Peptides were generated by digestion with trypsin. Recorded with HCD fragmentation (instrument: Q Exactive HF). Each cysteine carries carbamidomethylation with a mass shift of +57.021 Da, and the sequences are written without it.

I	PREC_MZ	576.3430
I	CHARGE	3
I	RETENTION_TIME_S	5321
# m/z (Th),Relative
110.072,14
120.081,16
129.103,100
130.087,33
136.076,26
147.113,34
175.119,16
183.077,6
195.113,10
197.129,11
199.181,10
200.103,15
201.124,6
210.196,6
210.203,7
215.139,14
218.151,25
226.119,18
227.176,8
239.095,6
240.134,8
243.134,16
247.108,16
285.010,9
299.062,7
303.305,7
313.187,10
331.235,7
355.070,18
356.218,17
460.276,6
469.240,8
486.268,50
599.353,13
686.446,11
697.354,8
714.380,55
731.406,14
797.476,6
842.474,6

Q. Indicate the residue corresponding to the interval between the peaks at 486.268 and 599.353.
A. The residue mass of leucine or isoleucine (L/I) is 113.084, which matches the gap of 113.085.

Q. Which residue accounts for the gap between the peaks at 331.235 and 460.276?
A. The difference is 129.041, which corresponds to glutamate (E), residue mass 129.043.

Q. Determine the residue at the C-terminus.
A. Lysine (K).

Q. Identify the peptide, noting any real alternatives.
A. {"RLTDLDKAQLLEIAK": 0.99}

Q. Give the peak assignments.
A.
ion	m/z
y1-H2O	129.103
y1-NH3	130.087
y1	147.113
y2-NH3	201.124
y2	218.151
int(AQL)	313.187
y3	331.235
int(LLE)	356.218
y4	460.276
b4-NH3	469.240
b4	486.268
b5	599.353
y6	686.446
b6-NH3	697.354
b6	714.380
y7-NH3	797.476
b7	842.474

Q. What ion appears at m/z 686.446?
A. m/z 686.446 is assigned as y6, that is, the last 6 residues (LLEIAK), charge 1+.